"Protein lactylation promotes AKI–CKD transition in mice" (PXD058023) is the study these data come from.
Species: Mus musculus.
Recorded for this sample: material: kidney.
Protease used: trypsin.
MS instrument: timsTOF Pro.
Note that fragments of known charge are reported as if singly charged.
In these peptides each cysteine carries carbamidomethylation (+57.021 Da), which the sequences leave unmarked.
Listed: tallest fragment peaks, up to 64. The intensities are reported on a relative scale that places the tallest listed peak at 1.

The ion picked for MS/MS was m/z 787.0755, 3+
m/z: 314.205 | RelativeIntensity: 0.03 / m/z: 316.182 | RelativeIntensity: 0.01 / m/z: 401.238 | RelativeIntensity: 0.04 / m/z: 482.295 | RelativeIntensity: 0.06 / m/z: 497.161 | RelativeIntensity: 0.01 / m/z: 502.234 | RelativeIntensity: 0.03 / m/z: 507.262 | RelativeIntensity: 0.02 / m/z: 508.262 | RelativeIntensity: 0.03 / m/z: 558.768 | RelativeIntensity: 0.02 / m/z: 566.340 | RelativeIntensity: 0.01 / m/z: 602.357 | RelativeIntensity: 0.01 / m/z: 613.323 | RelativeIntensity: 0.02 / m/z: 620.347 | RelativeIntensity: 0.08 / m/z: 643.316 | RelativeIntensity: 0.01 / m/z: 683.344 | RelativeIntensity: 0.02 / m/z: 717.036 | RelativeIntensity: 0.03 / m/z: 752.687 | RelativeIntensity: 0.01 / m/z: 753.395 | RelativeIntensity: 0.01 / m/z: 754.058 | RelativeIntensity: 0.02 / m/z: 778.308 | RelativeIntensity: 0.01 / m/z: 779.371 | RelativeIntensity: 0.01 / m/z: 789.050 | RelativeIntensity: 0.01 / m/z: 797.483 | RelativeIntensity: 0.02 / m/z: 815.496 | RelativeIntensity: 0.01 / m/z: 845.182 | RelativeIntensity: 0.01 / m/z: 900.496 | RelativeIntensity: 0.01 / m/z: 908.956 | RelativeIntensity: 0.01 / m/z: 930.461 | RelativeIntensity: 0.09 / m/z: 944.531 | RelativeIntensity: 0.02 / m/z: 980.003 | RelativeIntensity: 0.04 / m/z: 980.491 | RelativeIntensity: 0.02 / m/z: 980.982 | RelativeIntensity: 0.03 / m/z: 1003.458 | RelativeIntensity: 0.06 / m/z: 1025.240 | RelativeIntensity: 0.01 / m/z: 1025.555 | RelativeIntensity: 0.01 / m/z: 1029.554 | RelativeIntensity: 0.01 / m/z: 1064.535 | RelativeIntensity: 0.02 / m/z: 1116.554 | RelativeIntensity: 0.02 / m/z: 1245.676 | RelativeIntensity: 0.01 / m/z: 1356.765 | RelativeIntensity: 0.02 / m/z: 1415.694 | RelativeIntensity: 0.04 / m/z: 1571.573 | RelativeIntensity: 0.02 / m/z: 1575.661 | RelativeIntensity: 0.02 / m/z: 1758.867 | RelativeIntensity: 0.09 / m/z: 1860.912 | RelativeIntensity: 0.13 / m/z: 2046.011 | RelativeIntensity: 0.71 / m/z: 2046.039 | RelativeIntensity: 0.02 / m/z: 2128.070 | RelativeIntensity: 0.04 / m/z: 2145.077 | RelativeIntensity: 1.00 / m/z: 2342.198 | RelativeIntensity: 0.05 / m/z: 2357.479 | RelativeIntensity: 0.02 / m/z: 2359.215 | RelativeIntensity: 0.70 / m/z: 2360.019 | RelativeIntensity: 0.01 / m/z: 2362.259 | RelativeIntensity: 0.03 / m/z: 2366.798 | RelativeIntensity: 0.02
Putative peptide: TLVSVTK[hydroxyisobutyryl]EGLELPEDEEEKK
Conf.: 0.40
Runners-up: none of these (0.60)
Neutral mass: 2358.205 Da
Peak assignments: y18 2145.077 | y17 2046.011 | p 2359.215 | y14 1758.867 | y15^2+ 930.461 | b5-H2O 482.295 | y8 1003.458 | y12 1415.694 | y16^2+ 980.003 | b4 401.238 | y18-NH3 2128.070 | b3 314.205 | y8^2+ 502.234 | y9^2+ 558.768 | b7-H2O 797.483 | y9 1116.554 | b8 944.531 | b12 1356.765 | y18-NH3^2+ 1064.535 | b7 815.496 | y19^3+ 753.395